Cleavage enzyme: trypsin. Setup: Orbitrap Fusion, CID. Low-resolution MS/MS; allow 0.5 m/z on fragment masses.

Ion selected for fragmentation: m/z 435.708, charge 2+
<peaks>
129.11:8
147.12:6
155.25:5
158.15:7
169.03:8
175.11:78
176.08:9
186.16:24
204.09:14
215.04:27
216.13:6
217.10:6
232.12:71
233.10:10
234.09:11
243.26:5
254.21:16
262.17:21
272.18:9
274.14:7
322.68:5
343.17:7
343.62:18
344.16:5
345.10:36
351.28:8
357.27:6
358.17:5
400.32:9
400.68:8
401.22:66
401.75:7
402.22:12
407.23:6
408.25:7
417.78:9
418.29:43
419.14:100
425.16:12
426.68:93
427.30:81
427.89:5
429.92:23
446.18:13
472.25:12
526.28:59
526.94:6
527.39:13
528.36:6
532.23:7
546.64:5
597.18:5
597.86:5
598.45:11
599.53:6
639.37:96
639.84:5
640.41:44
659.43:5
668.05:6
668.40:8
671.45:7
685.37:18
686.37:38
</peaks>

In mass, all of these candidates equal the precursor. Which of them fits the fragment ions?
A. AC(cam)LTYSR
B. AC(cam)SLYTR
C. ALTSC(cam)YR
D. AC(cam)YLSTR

Answer: A, AC(cam)LTYSR.

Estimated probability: 99%
Assignments: y5 = 639.37, prec-H2O++ = 426.68, y1 = 175.11, b2 = 232.12, y4 = 526.28, b3 = 345.10, y2 = 262.17, a2 = 204.09, b4 = 446.18, y3 = 425.16, y6++ = 400.32, y1-NH3 = 158.15, y3-NH3 = 408.25, y3-H2O = 407.23